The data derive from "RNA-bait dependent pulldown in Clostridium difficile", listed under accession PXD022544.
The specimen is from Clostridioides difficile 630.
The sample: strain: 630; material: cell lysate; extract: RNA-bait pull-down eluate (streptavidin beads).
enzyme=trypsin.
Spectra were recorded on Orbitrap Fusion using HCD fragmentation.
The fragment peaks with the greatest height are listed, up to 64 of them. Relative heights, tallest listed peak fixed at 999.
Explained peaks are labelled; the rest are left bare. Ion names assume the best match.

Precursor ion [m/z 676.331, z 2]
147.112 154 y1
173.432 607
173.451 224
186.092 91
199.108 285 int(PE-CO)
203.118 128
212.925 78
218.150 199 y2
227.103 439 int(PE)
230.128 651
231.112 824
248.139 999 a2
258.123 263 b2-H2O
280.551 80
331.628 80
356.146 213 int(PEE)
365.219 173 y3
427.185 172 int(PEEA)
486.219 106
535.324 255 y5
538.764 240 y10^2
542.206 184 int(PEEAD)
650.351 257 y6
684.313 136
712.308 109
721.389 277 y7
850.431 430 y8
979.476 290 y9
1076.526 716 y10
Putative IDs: {"QFPEEADGLFAK": "high"}
Matched intensity: 64%
Cleavages seen: 9 of 11
Order taken from the database: Q1-F2, G8-L9